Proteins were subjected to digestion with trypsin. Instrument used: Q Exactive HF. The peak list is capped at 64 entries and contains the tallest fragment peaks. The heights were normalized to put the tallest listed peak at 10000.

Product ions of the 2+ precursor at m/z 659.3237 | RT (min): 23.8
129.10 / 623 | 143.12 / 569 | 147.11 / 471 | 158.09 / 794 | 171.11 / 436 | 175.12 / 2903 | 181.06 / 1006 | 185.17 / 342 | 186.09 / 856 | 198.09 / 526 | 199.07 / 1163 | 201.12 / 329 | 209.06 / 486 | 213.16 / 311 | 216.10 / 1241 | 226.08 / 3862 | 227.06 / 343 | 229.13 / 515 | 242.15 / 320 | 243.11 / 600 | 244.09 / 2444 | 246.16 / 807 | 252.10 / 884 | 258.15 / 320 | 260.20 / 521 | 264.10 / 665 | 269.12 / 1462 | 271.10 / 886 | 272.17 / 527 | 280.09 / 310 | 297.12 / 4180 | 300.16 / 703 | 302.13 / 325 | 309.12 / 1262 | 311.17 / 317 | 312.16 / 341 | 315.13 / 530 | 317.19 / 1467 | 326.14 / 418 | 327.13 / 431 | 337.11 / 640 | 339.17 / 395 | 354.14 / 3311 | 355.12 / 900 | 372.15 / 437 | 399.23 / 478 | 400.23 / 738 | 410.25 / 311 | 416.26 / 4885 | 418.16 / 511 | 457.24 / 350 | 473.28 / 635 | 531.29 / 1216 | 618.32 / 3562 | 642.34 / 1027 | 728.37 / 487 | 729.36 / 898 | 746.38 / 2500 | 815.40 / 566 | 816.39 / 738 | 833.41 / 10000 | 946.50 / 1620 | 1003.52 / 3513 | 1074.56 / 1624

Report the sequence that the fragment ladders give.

The precursor's neutral mass is 1316.633 Da, given m/z 659.3237 and charge 2+.

Reading from the C-terminal end, the y series starts at water plus a proton (19.018):
y1 175.12: +156.10 = R
y2 246.16: +71.04 = A
y3 317.19: +71.03 = A
y4 416.26: +99.07 = V
y5 531.29: +115.03 = D
y6 618.32: +87.03 = S
y7 746.38: +128.06 = Q
y8 833.41: +87.03 = S
y9 946.50: +113.09 = L/I
y10 1003.52: +57.02 = G
y11 1074.56: +71.04 = A
Remainder from the last y ion to MH+: 243.08 = a gap consistent with D + Q, or E + N

b ladder as read from the N-terminus, with a proton (1.007) as the base:
b2 244.09: +243.08 = a gap consistent with D + Q, or E + N, or G + W
b3 315.13: +71.04 = A
b4 372.15: +57.02 = G

What the steps support is {243.08}AGLSQSDVAAR; they leave the rest open. Any L could be I.

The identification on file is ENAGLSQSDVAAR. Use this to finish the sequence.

243.08: EN, 243.086 by calculation
Whole peptide: calculated 1316.632 Da, measured 1316.633.

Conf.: 0.99
Peaks accounted for: 175.12 -> y1 | 246.16 -> y2 | 317.19 -> y3 | 416.26 -> y4 | 531.29 -> y5 | 618.32 -> y6 | 746.38 -> y7 | 833.41 -> y8 | 946.50 -> y9 | 1003.52 -> y10 | 1074.56 -> y11 | 244.09 -> b2 | 315.13 -> b3 | 372.15 -> b4 | 158.09 -> y1-NH3 | 229.13 -> y2-NH3 | 728.37 -> y7-H2O | 729.36 -> y7-NH3 | 815.40 -> y8-H2O | 226.08 -> b2-H2O | 297.12 -> b3-H2O | 354.14 -> b4-H2O | 355.12 -> b4-NH3 | 216.10 -> a2 | 143.12 -> internal-GL-CO | 171.11 -> internal-GL | 186.09 -> internal-NA | 201.12 -> internal-LS | 242.15 -> internal-AGL | 243.11 -> internal-NAG | 258.15 -> internal-GLS | 302.13 -> internal-SDV | 418.16 -> internal-SQSD